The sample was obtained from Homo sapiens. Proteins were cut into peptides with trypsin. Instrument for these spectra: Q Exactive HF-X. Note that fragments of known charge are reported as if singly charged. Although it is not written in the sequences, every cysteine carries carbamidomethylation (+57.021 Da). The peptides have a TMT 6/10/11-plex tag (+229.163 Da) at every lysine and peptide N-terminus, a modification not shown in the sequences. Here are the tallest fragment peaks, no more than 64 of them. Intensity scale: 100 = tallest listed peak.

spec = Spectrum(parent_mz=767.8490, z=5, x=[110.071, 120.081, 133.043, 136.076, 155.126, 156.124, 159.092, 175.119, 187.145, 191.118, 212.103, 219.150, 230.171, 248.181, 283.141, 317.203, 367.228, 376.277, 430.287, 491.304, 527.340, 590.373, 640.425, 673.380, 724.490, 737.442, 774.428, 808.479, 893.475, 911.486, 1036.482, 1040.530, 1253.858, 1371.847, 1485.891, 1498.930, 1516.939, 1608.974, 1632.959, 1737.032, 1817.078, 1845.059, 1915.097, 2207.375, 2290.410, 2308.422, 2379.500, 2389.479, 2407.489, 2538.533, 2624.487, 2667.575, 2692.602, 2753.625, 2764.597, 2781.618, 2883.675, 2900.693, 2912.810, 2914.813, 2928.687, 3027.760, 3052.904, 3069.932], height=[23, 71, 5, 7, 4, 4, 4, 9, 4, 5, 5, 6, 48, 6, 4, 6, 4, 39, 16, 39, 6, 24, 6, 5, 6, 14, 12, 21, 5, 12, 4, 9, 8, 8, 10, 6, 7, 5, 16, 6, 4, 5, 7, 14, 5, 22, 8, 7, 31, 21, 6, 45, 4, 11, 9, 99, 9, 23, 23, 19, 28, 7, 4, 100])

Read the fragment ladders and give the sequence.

A neutral mass of 3834.209 Da follows from the precursor at m/z 767.8490 with charge 5+.

The y-ion series, read from the C-terminus, with a start of 19.018 (water plus a proton):
y1 376.277: +357.259 = K(+229.16)
y2 491.304: +115.027 = D
y3 590.373: +99.069 = V
y4 737.442: +147.069 = F
y5 808.479: +71.037 = A
Interval from the last y ion to the full peptide (MH+): 3026.74 = a gap that this step does not resolve

b ladder (N-terminus first), start = proton (1.007):
b1 367.228: +366.221 = H with the terminal +229.16
b2 724.490: +357.262 = K(+229.16)
b 1608.974: +884.484 = a gap that this step does not resolve
b 1737.032: +128.058 = Q
b 2207.375: +470.343 = possibly K(+229.16) + L/I
b 2308.422: +101.047 = T
b 2407.489: +99.067 = V
b 2538.533: +131.044 = M
b 2667.575: +129.042 = E
b 2781.618: +114.043 = N
b 2928.687: +147.069 = F
b 3027.760: +99.073 = V

Partial sequence: HK[gap 884.484]Q[gap 470.343]TVMENFVAFVDK.

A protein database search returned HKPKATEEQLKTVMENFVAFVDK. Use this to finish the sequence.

884.484: PK[+229.1629]ATEE, 884.481 by calculation
470.343: LK[+229.1629], 470.342 by calculation
Total: 3834.209 Da calculated, 3834.209 Da from the precursor.

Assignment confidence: near certain, 99%
Assignments:
376.277  y1
491.304  y2
590.373  y3
737.442  y4
808.479  y5
367.228  b1
724.490  b2
1608.974  b8
1737.032  b9
2207.375  b11
2308.422  b12
2407.489  b13
2538.533  b14
2667.575  b15
2781.618  b16
2928.687  b17
3027.760  b18
2290.410  b12-H2O
2389.479  b13-H2O
2764.597  b16-NH3
2379.500  a13
2753.625  a16
2900.693  a17
110.071  imm. H
120.081  imm. F
230.171  intact tag